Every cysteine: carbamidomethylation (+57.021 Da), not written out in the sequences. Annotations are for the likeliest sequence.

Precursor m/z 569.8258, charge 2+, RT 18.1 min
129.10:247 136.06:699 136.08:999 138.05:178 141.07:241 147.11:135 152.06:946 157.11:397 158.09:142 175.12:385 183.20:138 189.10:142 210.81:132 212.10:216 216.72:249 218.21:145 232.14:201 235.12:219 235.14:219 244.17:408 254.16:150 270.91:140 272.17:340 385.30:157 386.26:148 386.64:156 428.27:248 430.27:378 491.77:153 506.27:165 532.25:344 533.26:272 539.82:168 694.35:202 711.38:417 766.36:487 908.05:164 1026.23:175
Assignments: y_1-18 = 157.11, y_1-17 = 158.09, y_1 = 175.12, b_2 = 254.16, y_2 = 272.17, y_3 = 428.27, y_9^2 = 491.77, b_7-17 = 694.35, b_7 = 711.38
Putative peptide: RPALSADRPR 0.99
Modified residues: none
Elemental formula: C47H83N19O14
Precursor error: +0.3 ppm
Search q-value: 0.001
Precursor neutral mass: 1137.637 Da
Order taken from the database: A3-D7

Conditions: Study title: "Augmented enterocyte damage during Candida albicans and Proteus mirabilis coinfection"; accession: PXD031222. Organisms in this study: Candida albicans and Proteus mirabilis HI4320. Conditions of this sample: strain: HI4320; medium: KBM cell culture medium; treatment: none (unconditioned medium); time: 5 h. The protein sample was treated with trypsin for digestion. Acquired on Q Exactive HF.